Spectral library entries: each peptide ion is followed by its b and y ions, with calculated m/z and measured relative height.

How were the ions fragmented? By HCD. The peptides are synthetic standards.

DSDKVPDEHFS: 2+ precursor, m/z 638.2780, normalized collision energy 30
203.066, 5 [b2] | 253.118, 13 [y2] |
318.093, 4 [b3] | 366.153, 1 [y6^2+] |
390.177, 15 [y3] | 446.188, 26 [b4] |
479.735, 8 [y8^2+] | 512.223, 61 [b9^2+] |
519.220, 19 [y4] | 537.249, 5 [y9^2+] |
545.257, 68 [b5] | 580.765, 8 [y10^2+] |
585.757, 18 [b10^2+] | 634.247, 4 [y5] |
642.309, 2 [b6] | 731.299, 100 [y6] |
757.336, 12 [b7] | 830.368, 25 [y7] |
886.379, 23 [b8] | 958.463, 4 [y8] |
1023.438, 11 [b9] | 1073.490, 3 [y9]

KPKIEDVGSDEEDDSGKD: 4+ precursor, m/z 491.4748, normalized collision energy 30
134.045, 18 [y1] | 203.600, 2 [y4^2+] |
226.155, 12 [b2] | 261.114, 4 [y5^2+] |
262.140, 17 [y2] | 318.627, 6 [y6^2+] |
319.161, 33 [y3] | 354.250, 1 [b3] |
356.205, 7 [b6^2+] | 405.740, 13 [b7^2+] |
406.193, 64 [y4] | 434.250, 11 [b8^2+] |
467.334, 4 [b4] | 477.766, 15 [b9^2+] |
521.220, 46 [y5] | 535.280, 100 [b10^2+] |
596.377, 4 [b5] | 599.801, 41 [b11^2+] |
636.247, 69 [y6] | 664.322, 10 [b12^2+] |
711.404, 12 [b6] | 721.836, 4 [b13^2+] |
765.290, 16 [y7] | 810.472, 14 [b7] |
867.493, 6 [b8] | 954.525, 4 [b9] |
1069.552, 9 [b10] | 1198.595, 1 [b11]

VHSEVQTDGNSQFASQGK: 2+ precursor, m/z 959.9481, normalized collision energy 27
204.134, 12 [y2] | 237.135, 100 [b2] |
324.167, 19 [b3] | 332.193, 12 [y3] |
419.225, 31 [y4] | 453.209, 44 [b4] |
490.262, 19 [y5] | 552.278, 56 [b5] |
637.330, 19 [y6] | 680.336, 38 [b6] |
781.384, 19 [b7] | 852.421, 19 [y8] |
896.411, 38 [b8] | 910.414, 50 [y17^2+] |
953.432, 6 [b9] | 1023.485, 38 [y10] |
1138.512, 31 [y11] | 1239.560, 50 [y12] |
1282.566, 12 [b12] | 1367.619, 38 [y13] |
1429.634, 12 [b13] | 1466.687, 19 [y14] |
1500.671, 19 [b14] | 1595.730, 12 [y15] |
1682.762, 69 [y16]

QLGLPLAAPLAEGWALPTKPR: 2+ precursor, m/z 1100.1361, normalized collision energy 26
242.150, 14 [b2] | 272.172, 14 [y2] |
299.171, 33 [b3] | 412.255, 33 [b4] |
598.367, 43 [y5] | 622.392, 5 [b6] |
693.429, 14 [b7] | 711.451, 10 [y6] |
718.406, 10 [y13^2+] | 753.925, 5 [y14^2+] |
764.466, 19 [b8] | 894.512, 100 [y17^2+] |
979.565, 19 [y19^2+] | 1025.589, 14 [y9] |
1154.632, 10 [y10] | 1225.669, 5 [y11] |
1435.806, 95 [y13] | 1506.843, 29 [y14] |
1577.880, 24 [y15] | 1601.905, 10 [b16] |
1788.017, 67 [y17]

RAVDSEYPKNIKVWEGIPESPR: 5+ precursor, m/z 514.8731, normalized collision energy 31
175.119, 10 [y1] | 272.172, 7 [y2] |
293.153, 100 [y5^2+] | 327.214, 2 [b3] |
359.204, 32 [y3] | 411.193, 1 [b7^2+] |
442.241, 8 [b4] | 467.921, 2 [b12^3+] |
488.246, 32 [y4] | 500.944, 1 [b13^3+] |
529.273, 3 [b5] | 562.970, 3 [b14^3+] |
580.788, 4 [b10^2+] | 585.299, 78 [y5] |
605.984, 3 [b15^3+] | 624.992, 21 [b16^3+] |
637.330, 7 [b11^2+] | 658.315, 23 [b6] |
662.686, 4 [b17^3+] | 701.378, 12 [b12^2+] |
750.912, 9 [b13^2+] | 821.379, 20 [b7] |
843.952, 2 [b14^2+] | 936.984, 2 [b16^2+] |
1046.526, 1 [b9]

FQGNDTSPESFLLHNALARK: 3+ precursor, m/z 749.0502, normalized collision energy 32
147.113, 4 [y1] | 276.134, 72 [b2] |
303.214, 4 [y2] | 333.156, 16 [b3] |
374.251, 7 [y3] | 405.241, 13 [y7^2+] |
461.783, 6 [y8^2+] | 487.335, 9 [y4] |
518.325, 2 [y9^2+] | 558.372, 11 [y5] |
562.226, 3 [b5] | 635.375, 15 [y11^2+] |
672.415, 36 [y6] | 748.423, 99 [y13^2+] |
791.939, 45 [y14^2+] | 809.474, 63 [y7] |
842.462, 40 [y15^2+] | 899.976, 22 [y16^2+] |
922.558, 36 [y8] | 956.997, 14 [y17^2+] |
985.508, 100 [y18^2+] | 1035.642, 18 [y9] |
1182.711, 8 [y10] | 1269.743, 9 [y11] |
1495.838, 16 [y13] | 1582.870, 3 [y14]

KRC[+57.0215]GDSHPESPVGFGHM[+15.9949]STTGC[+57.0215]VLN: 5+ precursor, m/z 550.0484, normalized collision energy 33
133.061, 100 [y1] | 246.145, 22 [y2] |
285.203, 2 [b2] | 385.505, 3 [b10^3+] |
417.856, 7 [b11^3+] | 421.190, 20 [b7^2+] |
450.879, 2 [b12^3+] | 469.717, 3 [b8^2+] |
469.886, 1 [b13^3+] | 502.255, 1 [b4] |
534.238, 15 [b9^2+] | 577.754, 22 [b10^2+] |
583.602, 7 [b16^3+] | 617.282, 15 [b5] |
626.280, 3 [b11^2+] | 632.614, 8 [b17^3+] |
661.625, 7 [b18^3+] | 663.313, 2 [y6] |
675.815, 7 [b12^2+] | 695.307, 8 [b19^3+] |
704.314, 9 [b6] | 728.990, 2 [b20^3+] |
747.997, 5 [b21^3+] | 748.337, 8 [y14^2+] |
748.993, 2 [y21^3+] | 777.860, 2 [b14^2+] |
801.341, 3 [b22^3+] | 806.370, 3 [b15^2+] |
841.373, 14 [b7] | 874.900, 4 [b16^2+] |
1121.492, 1 [b21^2+]

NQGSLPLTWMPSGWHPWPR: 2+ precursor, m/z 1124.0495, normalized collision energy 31
175.119, 7 [y1] | 243.109, 44 [b2] |
272.172, 25 [y2] | 300.130, 12 [b3] |
387.162, 34 [b4] | 458.251, 3 [y3] |
500.246, 8 [b5] | 555.304, 71 [y4] |
692.363, 31 [y5] | 769.362, 7 [y12^2+] |
811.431, 3 [b8] | 874.430, 24 [y14^2+] |
878.442, 3 [y6] | 930.972, 5 [y15^2+] |
935.464, 8 [y7] | 1119.548, 100 [y9] |
1250.589, 34 [y10] | 1436.668, 15 [y11] |
1537.716, 14 [y12] | 1747.853, 17 [y14]

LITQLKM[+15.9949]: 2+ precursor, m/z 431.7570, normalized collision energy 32
166.053, 16 [y1] | 227.175, 30 [b2] |
294.148, 67 [y2] | 318.673, 3 [y5^2+] |
407.232, 51 [y3] | 456.282, 6 [b4] |
535.291, 11 [y4] | 636.339, 100 [y5] |
749.423, 12 [y6]

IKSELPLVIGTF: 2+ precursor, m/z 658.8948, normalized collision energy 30
166.086, 94 [y1] | 242.186, 20 [b2] |
267.134, 71 [y2] | 324.155, 24 [y3] |
329.218, 3 [b3] | 334.703, 5 [b6^2+] |
391.245, 6 [b7^2+] | 437.239, 24 [y4] |
440.779, 16 [b8^2+] | 458.261, 24 [b4] |
497.321, 3 [b9^2+] | 525.832, 4 [b10^2+] |
536.308, 5 [y5] | 571.345, 40 [b5] |
576.355, 5 [b11^2+] | 649.392, 1 [y6] |
668.398, 7 [b6] | 746.445, 29 [y7] |
781.482, 33 [b7] | 859.529, 2 [y8] |
880.550, 100 [b8] | 993.634, 40 [b9] |
1050.656, 20 [b10] | 1151.703, 8 [b11] |
1203.698, 1 [y11]

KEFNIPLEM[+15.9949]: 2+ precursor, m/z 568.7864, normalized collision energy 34
166.053, 87 [y1] | 258.145, 9 [b2] |
295.096, 30 [y2] | 365.200, 4 [b6^2+] |
405.213, 9 [b3] | 408.180, 12 [y3] |
505.233, 100 [y4] | 618.317, 3 [y5] |
632.340, 71 [b5] | 729.393, 13 [b6] |
842.477, 22 [b7] | 971.520, 13 [b8]